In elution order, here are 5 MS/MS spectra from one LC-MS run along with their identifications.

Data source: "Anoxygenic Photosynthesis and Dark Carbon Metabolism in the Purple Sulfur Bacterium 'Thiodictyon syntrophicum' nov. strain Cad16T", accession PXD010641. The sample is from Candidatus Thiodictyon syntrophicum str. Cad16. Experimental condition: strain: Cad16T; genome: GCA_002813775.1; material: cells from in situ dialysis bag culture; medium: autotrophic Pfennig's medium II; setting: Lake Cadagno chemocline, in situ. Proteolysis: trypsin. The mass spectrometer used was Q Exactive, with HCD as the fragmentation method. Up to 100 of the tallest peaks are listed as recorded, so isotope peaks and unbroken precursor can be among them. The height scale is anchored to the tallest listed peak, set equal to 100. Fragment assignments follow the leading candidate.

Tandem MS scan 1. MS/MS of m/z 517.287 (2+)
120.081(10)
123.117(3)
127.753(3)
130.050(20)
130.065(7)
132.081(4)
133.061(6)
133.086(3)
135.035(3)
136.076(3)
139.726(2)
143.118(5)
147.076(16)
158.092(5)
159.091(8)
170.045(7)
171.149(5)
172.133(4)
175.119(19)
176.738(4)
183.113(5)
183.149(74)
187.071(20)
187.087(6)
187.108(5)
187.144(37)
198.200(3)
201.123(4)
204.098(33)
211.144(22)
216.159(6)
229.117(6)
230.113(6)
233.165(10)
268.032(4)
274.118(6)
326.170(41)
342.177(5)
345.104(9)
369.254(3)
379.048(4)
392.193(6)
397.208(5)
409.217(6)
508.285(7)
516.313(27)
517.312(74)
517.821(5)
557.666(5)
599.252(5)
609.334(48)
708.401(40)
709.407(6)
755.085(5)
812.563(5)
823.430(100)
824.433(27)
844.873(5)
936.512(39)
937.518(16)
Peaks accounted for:
mz,ion
175.12,y1+ +R
409.22,y3+ +FS
508.29,y4+ +V
609.33,y5+ +T
708.40,y6+ +V
823.43,y7+ +D
936.51,y8+ +L
211.14,b2+ +PL
326.17,b3+ +D
158.09,y1-NH3+
392.19,y3-NH3+
183.15,a2+
183.11,int. VT-H2O
201.12,int. VT
229.12,int. LD
120.08,imm F
709.41,y6+ isotope
824.43,y7+ isotope
937.52,y8+ isotope
Candidate sequences:
1) PLDVTVFSR: confident
Chemical formula: C47H76N12O14
Share of listed intensity explained: 55%

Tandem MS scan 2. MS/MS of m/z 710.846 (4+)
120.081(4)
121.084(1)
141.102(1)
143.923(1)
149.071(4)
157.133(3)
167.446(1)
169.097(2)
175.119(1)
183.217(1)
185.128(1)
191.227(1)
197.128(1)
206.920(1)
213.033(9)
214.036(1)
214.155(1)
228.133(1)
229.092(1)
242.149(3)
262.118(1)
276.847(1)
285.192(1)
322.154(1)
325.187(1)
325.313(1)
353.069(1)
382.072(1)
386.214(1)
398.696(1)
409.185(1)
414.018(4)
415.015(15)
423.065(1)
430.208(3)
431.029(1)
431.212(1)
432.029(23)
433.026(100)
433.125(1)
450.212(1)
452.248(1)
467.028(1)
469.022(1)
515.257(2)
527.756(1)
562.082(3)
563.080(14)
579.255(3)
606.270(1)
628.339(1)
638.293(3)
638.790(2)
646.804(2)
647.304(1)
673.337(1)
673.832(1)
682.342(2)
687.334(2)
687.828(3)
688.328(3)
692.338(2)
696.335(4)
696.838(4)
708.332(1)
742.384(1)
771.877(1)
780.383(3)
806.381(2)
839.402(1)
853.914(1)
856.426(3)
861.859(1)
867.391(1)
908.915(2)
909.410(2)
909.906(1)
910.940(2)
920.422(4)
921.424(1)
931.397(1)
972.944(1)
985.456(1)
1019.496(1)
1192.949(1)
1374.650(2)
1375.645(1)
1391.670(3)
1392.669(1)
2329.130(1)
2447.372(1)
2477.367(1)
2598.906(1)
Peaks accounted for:
mz,ion
175.12,y1+ +R
322.15,y2+ +M(ox)
450.21,y3+ +Q
579.26,y4+ +E
692.34,y5+ +L
806.38,y6+ +N
920.42,y7+ +N
1019.50,y8+ +V
242.15,b2+ +QL
646.80,b12++
1391.67,b13+ +V
696.34,b13++
780.38,b15++ +PA
853.91,b16++ +F
910.94,b17++ +N
386.21,y3-CH4SO+
515.26,y4-CH4SO+
628.34,y5-CH4SO+
742.38,y6-CH4SO+
856.43,y7-CH4SO+
452.25,b4-H2O+
527.76,b10-H2O++
638.29,b12-NH3++
1374.65,b13-NH3+
687.33,b13-H2O++
687.83,b13-NH3++
214.16,a2+
120.08,imm F
121.08,imm F isotope
638.79,b12-NH3++ isotope
647.30,b12++ isotope
688.33,b13-NH3++ isotope
696.84,b13++ isotope
921.42,y7+ isotope
1375.65,b13-NH3+ isotope
1392.67,b13+ isotope
Candidate sequences:
1) QLLDHAAEHGYGVPAFNVNNLEQM(ox)R via the M+1 peak: probable
Chemical formula: C123H187N37O39S
Share of listed intensity explained: 24%

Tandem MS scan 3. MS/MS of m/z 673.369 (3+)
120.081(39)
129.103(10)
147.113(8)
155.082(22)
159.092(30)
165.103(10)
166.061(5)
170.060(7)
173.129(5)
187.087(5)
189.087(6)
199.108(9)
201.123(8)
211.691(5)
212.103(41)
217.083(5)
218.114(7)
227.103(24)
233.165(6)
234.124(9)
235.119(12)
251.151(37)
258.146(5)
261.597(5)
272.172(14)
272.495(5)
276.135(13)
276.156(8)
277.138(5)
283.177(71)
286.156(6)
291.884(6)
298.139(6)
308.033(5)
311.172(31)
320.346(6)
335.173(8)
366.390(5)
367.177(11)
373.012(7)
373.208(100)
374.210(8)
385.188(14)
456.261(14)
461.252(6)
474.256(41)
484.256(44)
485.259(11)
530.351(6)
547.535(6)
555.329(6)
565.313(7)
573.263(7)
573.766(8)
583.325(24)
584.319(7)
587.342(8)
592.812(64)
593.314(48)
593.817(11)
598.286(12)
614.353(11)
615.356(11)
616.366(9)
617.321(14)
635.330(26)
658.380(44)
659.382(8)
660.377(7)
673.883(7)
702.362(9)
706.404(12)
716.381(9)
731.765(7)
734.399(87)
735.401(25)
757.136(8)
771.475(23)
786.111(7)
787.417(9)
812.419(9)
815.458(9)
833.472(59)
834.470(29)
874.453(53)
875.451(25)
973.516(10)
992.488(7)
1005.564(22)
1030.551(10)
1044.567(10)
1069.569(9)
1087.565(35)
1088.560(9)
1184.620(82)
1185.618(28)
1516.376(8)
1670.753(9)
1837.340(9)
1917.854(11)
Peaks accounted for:
mz,ion
147.11,y1+ +K
276.16,y2+ +E
373.21,y3+ +P
474.26,y4+ +T
587.34,y5+ +L
658.38,y6+ +A
787.42,y7+ +E
874.45,y8+ +S
973.52,y9+ +V
1030.55,y10+ +G
1087.57,y11+ +G
1184.62,y12+ +P
592.81,y12++
251.15,b2+ +IH
635.33,b5+ +PTW
734.40,b6+ +V
833.47,b7+ +V
1044.57,b10+ +PGG
129.10,y1-H2O+
258.15,y2-H2O+
617.32,b5-H2O+
815.46,b7-H2O+
706.40,a6+
155.08,int. PG
189.09,int. SE-CO
199.11,int. PT
212.10,int. PGG
217.08,int. SE
227.10,int. PE
235.12,int. HP
286.16,int. WV
311.17,int. VPGG
367.18,int. PTW-H2O
385.19,int. PTW
484.26,int. PTWV
583.33,int. PTWVV
159.09,imm W
374.21,y3+ isotope
485.26,int. PTWV isotope
593.31,y12++ isotope
593.82,y12++ 2nd isotope
659.38,y6+ isotope
735.40,b6+ isotope
834.47,b7+ isotope
875.45,y8+ isotope
1088.56,y11+ isotope
1185.62,y12+ isotope
Candidate sequences:
1) IHPTWVVPGGVSEALTPEK via the M+1 peak: probable
Chemical formula: C93H145N23O27
Share of listed intensity explained: 70%

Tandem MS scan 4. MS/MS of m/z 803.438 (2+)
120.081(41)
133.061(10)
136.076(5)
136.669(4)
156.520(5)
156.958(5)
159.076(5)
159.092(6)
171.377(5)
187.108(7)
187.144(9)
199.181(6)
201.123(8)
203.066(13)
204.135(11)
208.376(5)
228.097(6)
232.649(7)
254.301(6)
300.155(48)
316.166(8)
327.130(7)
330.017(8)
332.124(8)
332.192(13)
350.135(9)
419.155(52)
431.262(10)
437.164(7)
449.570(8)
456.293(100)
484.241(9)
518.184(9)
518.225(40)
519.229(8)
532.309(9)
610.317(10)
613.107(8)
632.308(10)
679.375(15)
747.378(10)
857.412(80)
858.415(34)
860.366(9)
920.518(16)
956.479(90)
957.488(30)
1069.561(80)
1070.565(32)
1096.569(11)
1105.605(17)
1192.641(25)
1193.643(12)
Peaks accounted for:
mz,ion
204.14,y2+ +GK
332.19,y3+ +Q
431.26,y4+ +V
532.31,y5+ +T
679.38,y6+ +F
920.52,y9+ +GAI
1105.61,y11+ +AN
1192.64,y12+ +S
300.16,b3+ +ADL
187.11,y2-NH3+
159.08,a2+
120.08,imm F
1193.64,y12+ isotope
Candidate sequences:
1) ADLLSANGAIFTVQGK via the M+1 peak: confident
Chemical formula: C71H117N19O23
Share of listed intensity explained: 23%

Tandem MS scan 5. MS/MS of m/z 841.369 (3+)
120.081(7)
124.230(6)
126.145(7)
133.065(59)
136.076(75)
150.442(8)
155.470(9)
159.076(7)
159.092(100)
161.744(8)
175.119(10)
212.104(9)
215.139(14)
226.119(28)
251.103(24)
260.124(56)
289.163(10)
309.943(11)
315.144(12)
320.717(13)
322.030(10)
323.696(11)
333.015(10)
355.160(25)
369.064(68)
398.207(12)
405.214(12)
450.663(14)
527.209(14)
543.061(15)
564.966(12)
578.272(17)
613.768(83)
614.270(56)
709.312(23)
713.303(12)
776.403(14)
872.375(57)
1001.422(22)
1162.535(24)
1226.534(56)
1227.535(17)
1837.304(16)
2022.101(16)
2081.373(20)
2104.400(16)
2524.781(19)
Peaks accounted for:
mz,ion
175.12,y1+ +R
289.16,y2+ +N
578.27,y5+ +AM(ox)A
709.31,y6+ +M
355.16,y6++
872.38,y7+ +Y
1001.42,y8+ +E
1226.53,y10+ +PQ
613.77,y10++
1162.54,y10-CH4SO+
251.10,a2+
159.08,int. GT
212.10,int. GGP
226.12,int. PQ
405.21,int. LAGY
136.08,imm Y
159.09,imm W
614.27,y10++ isotope
1227.54,y10+ isotope
Candidate sequences:
1) DYWGTGGGPLAGYPQEYMAM(ox)ANR via the M+1 peak: probable
Chemical formula: C111H157N29O35S2
Share of listed intensity explained: 57%